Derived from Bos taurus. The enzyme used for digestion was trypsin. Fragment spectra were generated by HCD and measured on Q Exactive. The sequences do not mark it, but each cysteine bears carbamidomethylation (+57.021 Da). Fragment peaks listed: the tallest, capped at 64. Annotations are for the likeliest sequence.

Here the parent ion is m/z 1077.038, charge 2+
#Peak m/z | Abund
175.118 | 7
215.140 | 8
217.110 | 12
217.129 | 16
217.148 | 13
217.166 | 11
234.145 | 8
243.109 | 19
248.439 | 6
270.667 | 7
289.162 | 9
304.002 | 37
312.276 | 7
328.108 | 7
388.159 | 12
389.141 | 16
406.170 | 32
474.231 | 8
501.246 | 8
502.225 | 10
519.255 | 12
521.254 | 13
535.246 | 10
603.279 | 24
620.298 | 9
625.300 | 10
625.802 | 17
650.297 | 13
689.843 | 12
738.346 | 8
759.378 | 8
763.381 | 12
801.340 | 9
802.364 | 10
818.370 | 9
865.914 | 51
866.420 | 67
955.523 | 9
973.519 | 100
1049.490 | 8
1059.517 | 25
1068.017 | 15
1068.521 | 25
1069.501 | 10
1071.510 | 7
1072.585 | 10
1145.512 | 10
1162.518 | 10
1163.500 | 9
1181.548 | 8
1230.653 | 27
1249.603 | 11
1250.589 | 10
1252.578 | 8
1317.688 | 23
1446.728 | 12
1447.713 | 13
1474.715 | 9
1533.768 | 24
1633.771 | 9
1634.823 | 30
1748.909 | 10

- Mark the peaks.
  LT internal 215.140
y2 234.145
b2 243.109
b3-H2O 388.159
b3-NH3 389.141
b3 406.170
b4-H2O 501.246
b4-NH3 502.225
b4 519.255
y5 521.254
b5-NH3 603.279
b5 620.298
y6 650.297
y7 763.381
b7-H2O 818.370
y9 973.519
precursor-H2O++ 1068.017
precursor-NH3++ 1068.521
y10 1072.585
y12 1230.653
y13 1317.688
y14 1446.728
y15 1533.768
y16 1634.823

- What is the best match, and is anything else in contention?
  QNYLTSESGTVPLLEDTASK
Reliability: confident

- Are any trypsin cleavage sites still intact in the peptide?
  It has none.